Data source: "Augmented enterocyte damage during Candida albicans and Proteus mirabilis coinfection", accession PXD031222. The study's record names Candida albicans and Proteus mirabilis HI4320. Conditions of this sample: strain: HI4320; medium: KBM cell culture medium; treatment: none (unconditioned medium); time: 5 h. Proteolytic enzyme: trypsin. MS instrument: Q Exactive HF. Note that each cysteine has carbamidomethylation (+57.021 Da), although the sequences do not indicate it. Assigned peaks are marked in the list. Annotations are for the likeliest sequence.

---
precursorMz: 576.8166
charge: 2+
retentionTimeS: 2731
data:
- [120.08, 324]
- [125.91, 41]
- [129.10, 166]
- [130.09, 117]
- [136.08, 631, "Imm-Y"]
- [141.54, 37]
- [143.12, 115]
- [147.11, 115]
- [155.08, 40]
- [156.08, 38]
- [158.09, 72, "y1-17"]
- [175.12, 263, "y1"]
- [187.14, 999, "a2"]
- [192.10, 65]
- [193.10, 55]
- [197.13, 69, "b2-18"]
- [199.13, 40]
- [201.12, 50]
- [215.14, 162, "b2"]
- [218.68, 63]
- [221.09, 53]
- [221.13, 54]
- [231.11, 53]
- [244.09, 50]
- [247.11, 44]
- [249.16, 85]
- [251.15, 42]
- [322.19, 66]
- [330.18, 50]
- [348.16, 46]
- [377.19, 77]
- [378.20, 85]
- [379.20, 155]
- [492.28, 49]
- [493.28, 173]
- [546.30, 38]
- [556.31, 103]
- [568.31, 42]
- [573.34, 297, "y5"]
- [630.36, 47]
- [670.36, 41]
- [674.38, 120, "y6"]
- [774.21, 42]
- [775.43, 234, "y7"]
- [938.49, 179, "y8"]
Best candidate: TLYTTPSTLR (99%)
Mods: none | Share of listed intensity explained: 53% | Bonds covered: 5 of 9 | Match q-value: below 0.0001 | Species: Proteus mirabilis | Precursor neutral mass: 1151.619 Da | Order not fixed by the main ion series: T1-L2, P6-L9